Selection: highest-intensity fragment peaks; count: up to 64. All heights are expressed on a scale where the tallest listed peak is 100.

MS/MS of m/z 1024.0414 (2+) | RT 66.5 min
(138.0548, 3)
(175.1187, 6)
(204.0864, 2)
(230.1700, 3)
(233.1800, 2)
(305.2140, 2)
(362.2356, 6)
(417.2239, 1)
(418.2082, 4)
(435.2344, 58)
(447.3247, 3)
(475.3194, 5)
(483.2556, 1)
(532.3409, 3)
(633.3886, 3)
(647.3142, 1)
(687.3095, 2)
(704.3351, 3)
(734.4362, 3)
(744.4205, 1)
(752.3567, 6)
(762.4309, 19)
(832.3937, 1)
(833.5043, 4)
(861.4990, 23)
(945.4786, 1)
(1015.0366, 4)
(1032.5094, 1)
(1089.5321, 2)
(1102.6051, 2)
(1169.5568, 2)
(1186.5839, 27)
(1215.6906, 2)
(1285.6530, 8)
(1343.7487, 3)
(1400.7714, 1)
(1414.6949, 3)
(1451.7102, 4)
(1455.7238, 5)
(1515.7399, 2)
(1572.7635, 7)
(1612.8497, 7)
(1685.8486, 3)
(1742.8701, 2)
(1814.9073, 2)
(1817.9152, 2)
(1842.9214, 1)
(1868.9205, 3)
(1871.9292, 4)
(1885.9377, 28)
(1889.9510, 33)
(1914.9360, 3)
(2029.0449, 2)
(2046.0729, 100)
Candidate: (tmtpro)-GLGTEVPGSLQGPDPYR 0.99
Modified residues: a TMTpro tag on the N-terminus; Calculated mass: 2046.0707 Da; Matched intensity: 52%; Cleavages seen: 14 of 16; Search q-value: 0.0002; Precursor neutral mass: 2046.068 Da; Residues the ladder does not order: P13-D14, P15-Y16
Fragment annotation: 175.12 (y1), 305.21 (intact tag), 362.24 (b1), 417.22 (y3-H2O), 418.21 (y3-NH3), 435.23 (y3), 447.32 (a2), 475.32 (b2), 483.26 (internal PGSLQ), 532.34 (b3), 633.39 (b4), 647.31 (y5), 687.31 (y6-NH3), 704.34 (y6), 734.44 (a5), 744.42 (b5-H2O), 762.43 (b5), 832.39 (y7), 833.50 (a6), 861.50 (b6), 945.48 (y8), 1015.04 (p-H2O++), 1032.51 (y9), 1089.53 (y10), 1102.61 (b9), 1169.56 (y11-NH3), 1186.58 (y11), 1215.69 (b10), 1285.65 (y12), 1343.75 (b11), 1400.77 (b12), 1414.69 (y13), 1515.74 (y14), 1572.76 (y15), 1612.85 (b14), 1685.85 (y16)

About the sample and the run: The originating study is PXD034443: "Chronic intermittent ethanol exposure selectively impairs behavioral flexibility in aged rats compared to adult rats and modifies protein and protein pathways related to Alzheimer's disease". Taxonomy: Rattus norvegicus. Conditions of this sample: material: hippocampus; time: aged (70 weeks old at start); tmt mix: ethanol gavage and water gavage rats; fraction: 21. The peptides result from digestion with trypsin. The measurements were made on Q Exactive HF.